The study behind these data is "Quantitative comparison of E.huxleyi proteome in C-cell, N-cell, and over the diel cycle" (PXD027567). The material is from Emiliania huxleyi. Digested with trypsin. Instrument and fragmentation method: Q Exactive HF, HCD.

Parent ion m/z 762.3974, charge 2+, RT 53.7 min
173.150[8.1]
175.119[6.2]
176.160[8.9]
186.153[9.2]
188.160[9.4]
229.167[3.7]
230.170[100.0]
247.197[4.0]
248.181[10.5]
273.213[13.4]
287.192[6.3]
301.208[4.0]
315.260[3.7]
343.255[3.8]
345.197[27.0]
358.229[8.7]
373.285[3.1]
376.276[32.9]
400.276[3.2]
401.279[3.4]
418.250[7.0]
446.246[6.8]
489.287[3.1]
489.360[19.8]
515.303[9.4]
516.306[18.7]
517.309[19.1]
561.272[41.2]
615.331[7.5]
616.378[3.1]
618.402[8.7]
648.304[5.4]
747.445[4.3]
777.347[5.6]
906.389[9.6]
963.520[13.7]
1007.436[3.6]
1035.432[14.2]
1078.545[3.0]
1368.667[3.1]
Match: (tmt)-DTDSEEELK(tmt) (high)
Modified residues: a TMT 6/10/11-plex tag on the N-terminus and a TMT 6/10/11-plex tag on K9 | Elemental formula: C58[13C]8H108N12[15N]2O26 | Calculated monoisotopic mass: 1522.7768 Da | Precursor mass error: +2.2 ppm | Share of listed intensity explained: 64% | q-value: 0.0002 | Observed mass: 1522.780 Da | Residues whose order the peaks leave open: none
Ions assigned:
- 230.170: whole tag
- 345.197: b1
- 376.276: y1
- 418.250: a2
- 446.246: b2
- 489.360: y2
- 561.272: b3
- 618.402: y3
- 648.304: b4
- 747.445: y4
- 777.347: b5
- 906.389: b6
- 963.520: y6
- 1007.436: a7
- 1035.432: b7
- 1078.545: y7